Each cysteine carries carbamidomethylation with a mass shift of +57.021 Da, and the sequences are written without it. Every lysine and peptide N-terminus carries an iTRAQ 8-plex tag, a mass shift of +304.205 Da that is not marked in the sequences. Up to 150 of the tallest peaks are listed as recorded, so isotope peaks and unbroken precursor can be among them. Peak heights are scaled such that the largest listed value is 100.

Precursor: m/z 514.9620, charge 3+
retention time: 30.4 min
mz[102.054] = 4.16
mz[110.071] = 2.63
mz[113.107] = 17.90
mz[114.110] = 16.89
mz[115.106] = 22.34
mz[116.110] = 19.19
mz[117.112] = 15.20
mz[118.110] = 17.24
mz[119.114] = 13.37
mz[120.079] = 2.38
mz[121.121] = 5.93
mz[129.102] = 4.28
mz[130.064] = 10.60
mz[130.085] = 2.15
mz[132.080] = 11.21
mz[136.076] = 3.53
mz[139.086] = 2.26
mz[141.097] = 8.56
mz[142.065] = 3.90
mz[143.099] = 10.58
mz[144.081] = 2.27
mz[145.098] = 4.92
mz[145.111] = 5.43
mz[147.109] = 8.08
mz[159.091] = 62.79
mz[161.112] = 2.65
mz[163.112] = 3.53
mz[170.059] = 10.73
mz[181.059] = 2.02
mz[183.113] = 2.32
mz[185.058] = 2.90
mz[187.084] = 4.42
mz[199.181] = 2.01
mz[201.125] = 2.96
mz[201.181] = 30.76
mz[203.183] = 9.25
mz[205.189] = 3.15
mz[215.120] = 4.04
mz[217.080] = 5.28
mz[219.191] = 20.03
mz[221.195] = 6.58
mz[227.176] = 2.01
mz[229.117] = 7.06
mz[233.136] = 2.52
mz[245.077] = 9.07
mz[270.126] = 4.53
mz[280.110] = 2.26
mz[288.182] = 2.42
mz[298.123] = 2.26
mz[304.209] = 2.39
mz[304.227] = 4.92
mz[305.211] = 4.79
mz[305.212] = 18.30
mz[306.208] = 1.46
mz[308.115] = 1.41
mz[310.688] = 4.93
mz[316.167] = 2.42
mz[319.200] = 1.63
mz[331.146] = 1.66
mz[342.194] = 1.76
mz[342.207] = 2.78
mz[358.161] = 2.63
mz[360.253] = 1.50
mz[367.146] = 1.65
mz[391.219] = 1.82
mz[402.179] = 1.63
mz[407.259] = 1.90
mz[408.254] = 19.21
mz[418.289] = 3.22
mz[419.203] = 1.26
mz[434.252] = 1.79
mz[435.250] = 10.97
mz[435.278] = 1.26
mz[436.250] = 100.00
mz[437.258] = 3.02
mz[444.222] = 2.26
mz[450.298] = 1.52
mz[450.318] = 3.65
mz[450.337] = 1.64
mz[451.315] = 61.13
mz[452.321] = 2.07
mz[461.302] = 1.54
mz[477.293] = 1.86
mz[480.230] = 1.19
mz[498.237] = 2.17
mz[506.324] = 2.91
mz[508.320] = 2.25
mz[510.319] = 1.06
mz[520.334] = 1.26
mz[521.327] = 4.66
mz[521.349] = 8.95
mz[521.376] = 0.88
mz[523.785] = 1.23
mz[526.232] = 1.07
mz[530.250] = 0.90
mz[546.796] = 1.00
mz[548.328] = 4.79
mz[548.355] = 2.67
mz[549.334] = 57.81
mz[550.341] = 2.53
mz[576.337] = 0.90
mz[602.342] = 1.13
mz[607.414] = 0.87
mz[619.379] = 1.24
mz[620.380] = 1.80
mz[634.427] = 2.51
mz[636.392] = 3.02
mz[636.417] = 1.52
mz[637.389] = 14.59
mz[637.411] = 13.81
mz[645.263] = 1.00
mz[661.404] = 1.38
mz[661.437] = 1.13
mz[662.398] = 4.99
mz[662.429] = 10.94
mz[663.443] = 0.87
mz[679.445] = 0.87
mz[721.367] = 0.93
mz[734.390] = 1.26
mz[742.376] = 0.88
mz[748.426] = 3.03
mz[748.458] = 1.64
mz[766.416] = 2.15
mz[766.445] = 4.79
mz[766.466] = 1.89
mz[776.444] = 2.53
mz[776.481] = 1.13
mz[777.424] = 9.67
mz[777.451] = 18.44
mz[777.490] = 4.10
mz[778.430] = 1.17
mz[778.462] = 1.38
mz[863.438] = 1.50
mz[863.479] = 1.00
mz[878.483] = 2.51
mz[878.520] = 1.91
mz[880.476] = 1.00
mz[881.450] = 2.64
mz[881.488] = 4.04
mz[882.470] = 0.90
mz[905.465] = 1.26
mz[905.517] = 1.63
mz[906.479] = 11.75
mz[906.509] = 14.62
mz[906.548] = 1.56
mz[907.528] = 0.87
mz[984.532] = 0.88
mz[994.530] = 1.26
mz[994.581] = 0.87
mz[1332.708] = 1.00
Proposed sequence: MILDEWK - good, 95%
Elemental formula: C57[13C]14H115N15[15N]2O18S; Precursor error: -6.2 ppm; Matched intensity: 58%; Bond coverage: 6 of 6; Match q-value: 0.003; Measured neutral mass: 1541.864 Da; Residues the ladder does not order: none
Peak assignments:
ion	m/z
Imm-E	102.05
reporter ion	113.11
reporter ion	114.11
reporter ion	115.11
reporter ion	116.11
reporter ion	117.11
reporter ion	118.11
reporter ion	119.11
reporter ion	121.12
Imm-W	159.09
internal IL-CO	199.18
internal DE-CO	217.08
internal IL	227.18
internal LD	229.12
internal DE	245.08
cleaved tag	305.21
y2-NH3^2+	310.69
y2^2+	319.20
internal LDE	358.16
a1	408.25
b1	436.25
b1 M+1	437.26
y1	451.32
y1 M+1	452.32
a2	521.35
b2	549.33
b2 M+1	550.34
y2-H2O	619.38
y2-NH3	620.38
a3	634.43
y2	637.39
b3	662.43
y3-H2O	748.43
y3	766.45
b4	777.45
y4-H2O	863.44
y4	881.45
b5	906.48
y5	994.53

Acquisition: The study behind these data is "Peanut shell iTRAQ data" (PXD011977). Sample from Arachis hypogaea. Conditions of this sample: run type: fraction series; material: shell; extract: high-pH reversed-phase peptide fraction; itraq channels: mixed treatment conditions. The proteins had been digested by trypsin. Mass spectrometer used: TripleTOF 5600.